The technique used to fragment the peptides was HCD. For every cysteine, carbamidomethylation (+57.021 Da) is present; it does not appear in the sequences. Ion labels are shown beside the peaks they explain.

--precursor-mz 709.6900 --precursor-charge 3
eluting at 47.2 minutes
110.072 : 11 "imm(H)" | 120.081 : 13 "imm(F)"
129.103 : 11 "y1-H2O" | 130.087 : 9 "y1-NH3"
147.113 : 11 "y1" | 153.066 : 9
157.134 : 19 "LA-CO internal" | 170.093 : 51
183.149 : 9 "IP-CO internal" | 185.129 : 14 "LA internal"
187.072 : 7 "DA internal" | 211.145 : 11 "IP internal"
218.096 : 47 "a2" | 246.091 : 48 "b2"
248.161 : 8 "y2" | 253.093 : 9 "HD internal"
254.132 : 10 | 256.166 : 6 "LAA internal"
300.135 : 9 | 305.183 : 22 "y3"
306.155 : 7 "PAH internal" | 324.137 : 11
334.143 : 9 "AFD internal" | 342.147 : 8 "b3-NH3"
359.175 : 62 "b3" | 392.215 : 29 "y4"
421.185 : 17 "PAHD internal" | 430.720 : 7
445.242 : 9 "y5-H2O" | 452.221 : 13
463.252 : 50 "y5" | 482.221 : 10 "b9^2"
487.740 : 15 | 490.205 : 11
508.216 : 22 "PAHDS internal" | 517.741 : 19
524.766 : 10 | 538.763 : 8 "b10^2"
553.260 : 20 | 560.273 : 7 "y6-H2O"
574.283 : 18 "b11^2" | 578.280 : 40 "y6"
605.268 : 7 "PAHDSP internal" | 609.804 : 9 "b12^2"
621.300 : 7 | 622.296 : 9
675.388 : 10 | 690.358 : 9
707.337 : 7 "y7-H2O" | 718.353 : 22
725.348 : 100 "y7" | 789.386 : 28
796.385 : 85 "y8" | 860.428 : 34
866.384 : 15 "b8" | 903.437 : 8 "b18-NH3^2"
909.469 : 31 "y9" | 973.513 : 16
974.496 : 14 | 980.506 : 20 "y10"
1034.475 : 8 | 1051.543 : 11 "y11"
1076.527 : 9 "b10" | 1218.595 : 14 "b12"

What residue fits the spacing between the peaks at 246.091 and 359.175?
Gap 113.084: leucine or isoleucine (L/I), residue mass 113.084.

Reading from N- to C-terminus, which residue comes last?
K, lysine.

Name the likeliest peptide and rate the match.
NMIPAHDSPLAALAFDASGTK
Chance of being right: 0.99

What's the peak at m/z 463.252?
The ion y5 accounts for m/z 463.252: the last 5 residues (ASGTK), charge 1+.

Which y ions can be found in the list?
y1, y2, y3, y4, y5, y6, y7, y8, y9, y10 and y11.